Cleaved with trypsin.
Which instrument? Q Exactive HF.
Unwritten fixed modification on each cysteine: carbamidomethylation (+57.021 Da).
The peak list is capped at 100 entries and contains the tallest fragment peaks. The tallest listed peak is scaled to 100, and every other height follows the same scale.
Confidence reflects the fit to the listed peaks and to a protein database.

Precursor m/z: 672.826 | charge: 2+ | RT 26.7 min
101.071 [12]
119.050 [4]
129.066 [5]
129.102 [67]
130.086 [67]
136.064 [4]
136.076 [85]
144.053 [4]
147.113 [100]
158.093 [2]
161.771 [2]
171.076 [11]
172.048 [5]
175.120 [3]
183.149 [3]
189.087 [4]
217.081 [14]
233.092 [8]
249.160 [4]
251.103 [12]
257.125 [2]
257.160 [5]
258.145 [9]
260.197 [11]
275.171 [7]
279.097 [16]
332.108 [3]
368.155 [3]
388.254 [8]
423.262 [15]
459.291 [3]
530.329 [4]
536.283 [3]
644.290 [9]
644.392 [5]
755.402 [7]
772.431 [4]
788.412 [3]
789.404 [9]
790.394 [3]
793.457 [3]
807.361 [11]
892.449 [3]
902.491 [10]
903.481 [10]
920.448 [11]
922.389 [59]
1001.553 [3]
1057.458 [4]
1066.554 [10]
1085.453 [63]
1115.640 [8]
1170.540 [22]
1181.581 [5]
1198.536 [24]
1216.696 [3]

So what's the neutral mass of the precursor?
A neutral mass of 1343.637 Da follows from (m/z − 1.00728) × 2.

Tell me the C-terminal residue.
Lysine, i.e. K.

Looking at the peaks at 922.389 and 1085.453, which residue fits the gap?
The difference is 163.064, which corresponds to tyrosine (Y), residue mass 163.063.

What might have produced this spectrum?
YDTGDRVDYIK, 99%

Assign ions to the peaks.
m/z 147.11: y1
m/z 260.20: y2
m/z 423.26: y3
m/z 793.46: y6
m/z 1066.55: y9
m/z 1181.58: y10
m/z 279.10: b2
m/z 807.36: b7
m/z 922.39: b8
m/z 1085.45: b9
m/z 1198.54: b10
m/z 129.10: y1-H2O
m/z 130.09: y1-NH3
m/z 251.10: a2
m/z 1057.46: a9
m/z 1170.54: a10
m/z 189.09: internal DT-CO
m/z 217.08: internal DT
m/z 136.08: imm Y

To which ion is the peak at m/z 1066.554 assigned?
For m/z 1066.554, the assignment is y9: the last 9 residues (TGDRVDYIK), charge 1+.

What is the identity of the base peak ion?
The peak at m/z 147.113 is y1: the last residue (K), charge 1+.

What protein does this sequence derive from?
UTP--glucose-1-phosphate uridylyltransferase (MTE01_09900, A0A4Y3QIM9, Microbacterium testaceum), residues 260 to 270 (shared; other genes: 6).